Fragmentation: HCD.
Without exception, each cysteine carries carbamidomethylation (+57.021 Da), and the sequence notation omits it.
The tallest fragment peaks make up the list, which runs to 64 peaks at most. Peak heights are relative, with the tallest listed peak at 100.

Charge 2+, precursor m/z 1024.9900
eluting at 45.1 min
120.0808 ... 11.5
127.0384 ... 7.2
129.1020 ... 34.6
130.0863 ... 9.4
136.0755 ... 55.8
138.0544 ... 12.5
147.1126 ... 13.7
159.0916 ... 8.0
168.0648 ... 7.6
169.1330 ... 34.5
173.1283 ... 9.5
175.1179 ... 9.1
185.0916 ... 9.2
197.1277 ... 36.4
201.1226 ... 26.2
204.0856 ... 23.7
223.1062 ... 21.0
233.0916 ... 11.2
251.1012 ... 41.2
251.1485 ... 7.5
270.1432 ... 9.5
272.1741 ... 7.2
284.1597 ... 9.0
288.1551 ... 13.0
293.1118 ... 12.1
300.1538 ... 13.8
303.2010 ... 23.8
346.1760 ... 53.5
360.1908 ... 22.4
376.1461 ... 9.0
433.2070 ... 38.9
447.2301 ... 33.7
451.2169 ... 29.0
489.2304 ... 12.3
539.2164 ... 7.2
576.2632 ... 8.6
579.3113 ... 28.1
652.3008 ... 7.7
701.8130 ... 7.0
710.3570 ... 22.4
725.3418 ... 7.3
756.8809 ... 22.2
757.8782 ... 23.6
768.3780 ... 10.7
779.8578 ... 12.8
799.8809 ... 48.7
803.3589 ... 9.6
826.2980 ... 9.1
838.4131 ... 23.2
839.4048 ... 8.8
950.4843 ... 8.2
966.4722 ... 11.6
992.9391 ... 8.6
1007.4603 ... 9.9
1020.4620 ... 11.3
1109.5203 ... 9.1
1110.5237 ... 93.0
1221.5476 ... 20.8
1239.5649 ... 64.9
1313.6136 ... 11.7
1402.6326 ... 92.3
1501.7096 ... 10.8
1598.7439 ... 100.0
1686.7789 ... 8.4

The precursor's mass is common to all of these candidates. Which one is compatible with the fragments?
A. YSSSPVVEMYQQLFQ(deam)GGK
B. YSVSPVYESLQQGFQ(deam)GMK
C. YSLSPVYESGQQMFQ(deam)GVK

Result: C, YSLSPVYESGQQMFQ(deam)GVK.

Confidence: confident
Peaks accounted for:
immonium F	120.0808
y1-H2O	129.1020
y1-NH3	130.0863
immonium Y	136.0755
y1	147.1126
int. PV-CO	169.1330
int. SL-CO	173.1283
int. SP	185.0916
int. PV	197.1277
int. SL	201.1226
a2	223.1062
b2-H2O	233.0916
b2	251.1012
int. SLS-H2O	270.1432
int. SPV	284.1597
int. SLS	288.1551
int. YE	293.1118
y3	303.2010
b3-H2O	346.1760
int. PVY	360.1908
b4-H2O	433.2070
b4	451.2169
int. PVYE	489.2304
int. PVYES	576.2632
y5	579.3113
y12(2+)	701.8130
y6	710.3570
y14(2+)	799.8809
y7	838.4131
y8	966.4722
y10	1110.5237
y11-H2O	1221.5476
y11	1239.5649
y12	1402.6326
y13	1501.7096
y14	1598.7439